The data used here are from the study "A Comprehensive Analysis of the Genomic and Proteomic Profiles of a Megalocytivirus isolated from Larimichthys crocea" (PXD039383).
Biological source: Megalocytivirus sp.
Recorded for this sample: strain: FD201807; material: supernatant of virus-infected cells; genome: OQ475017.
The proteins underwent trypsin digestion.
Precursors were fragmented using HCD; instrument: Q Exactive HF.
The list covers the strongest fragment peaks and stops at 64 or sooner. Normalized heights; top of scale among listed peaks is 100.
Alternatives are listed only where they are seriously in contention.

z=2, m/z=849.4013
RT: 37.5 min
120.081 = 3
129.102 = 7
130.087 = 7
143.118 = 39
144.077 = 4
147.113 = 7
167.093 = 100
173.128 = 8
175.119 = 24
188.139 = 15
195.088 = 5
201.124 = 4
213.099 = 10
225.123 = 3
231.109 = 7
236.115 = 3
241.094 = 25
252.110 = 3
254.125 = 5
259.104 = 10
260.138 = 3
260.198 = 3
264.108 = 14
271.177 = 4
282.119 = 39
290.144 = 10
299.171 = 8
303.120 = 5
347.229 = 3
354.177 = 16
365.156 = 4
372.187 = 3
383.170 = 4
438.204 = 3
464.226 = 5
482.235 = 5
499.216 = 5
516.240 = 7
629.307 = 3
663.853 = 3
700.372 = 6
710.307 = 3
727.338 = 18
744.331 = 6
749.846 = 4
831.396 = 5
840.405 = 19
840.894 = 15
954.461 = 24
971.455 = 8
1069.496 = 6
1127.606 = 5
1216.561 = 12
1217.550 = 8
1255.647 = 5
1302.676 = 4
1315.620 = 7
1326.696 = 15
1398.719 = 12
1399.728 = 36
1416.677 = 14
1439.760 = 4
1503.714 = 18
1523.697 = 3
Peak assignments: a1 167.093; b2 282.119; y8 954.461; y1 175.119; y7 840.405; y6 727.338; y13 1503.714; precursor-NH3^2+ 840.894; y12 1416.677; b2-H2O 264.108; y10 1216.561; y2 290.144; int(TV-CO) 173.128; b8 971.455; y11 1315.620; y4 516.240; b6 744.331; y9 1069.496; b4-H2O 464.226; a2 254.125; y4-NH3 499.216; b4 482.235; b3 383.170; int(TV) 201.124; b3-H2O 365.156; b5 629.307; b13 1523.697; F immonium 120.081; y6-NH3 710.307
Possible identities:
#1 H(+57.02)STVFDNLPNPEDR, 0.75
#2 (+57.02)-HSTVFDNLPNPEDR, 0.10
Protein: Serotransferrin (TF, Q29443)
Protein positions: 230-243